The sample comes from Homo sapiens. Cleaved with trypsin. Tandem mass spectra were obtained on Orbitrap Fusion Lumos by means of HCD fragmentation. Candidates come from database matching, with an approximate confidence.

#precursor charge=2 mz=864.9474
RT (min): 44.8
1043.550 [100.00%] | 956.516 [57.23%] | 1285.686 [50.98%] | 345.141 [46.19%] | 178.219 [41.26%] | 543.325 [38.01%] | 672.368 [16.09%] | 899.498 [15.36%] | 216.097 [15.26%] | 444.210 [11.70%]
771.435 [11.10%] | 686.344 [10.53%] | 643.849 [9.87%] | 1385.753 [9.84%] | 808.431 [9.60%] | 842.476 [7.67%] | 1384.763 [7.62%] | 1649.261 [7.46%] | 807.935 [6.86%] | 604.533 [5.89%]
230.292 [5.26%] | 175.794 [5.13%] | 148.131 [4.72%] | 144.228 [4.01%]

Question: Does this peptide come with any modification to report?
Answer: Yes. Present: a diglycine remnant of ubiquitin on K5.

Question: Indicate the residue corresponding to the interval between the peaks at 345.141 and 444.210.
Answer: The difference is 99.069, which corresponds to valine (V), residue mass 99.068.

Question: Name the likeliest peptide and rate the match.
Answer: TNEVK[GG]SGGAVEPLGTR (confidence 0.99)

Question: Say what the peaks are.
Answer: 1043.550 is y11, 956.516 is y10, 1285.686 is y12, 345.141 is b3, 543.325 is y5, 672.368 is y6, 899.498 is y9, 216.097 is b2, 444.210 is b4, 771.435 is y7, 686.344 is b5, 842.476 is y8, 1384.763 is y13

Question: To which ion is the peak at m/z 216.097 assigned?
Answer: Assignment for m/z 216.097: b2, i.e. the first 2 residues (TN), charge 1+.

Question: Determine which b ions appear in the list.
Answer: b2, b3, b4 and b5.

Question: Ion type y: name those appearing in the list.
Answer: y5, y6, y7, y8, y9, y10, y11, y12 and y13.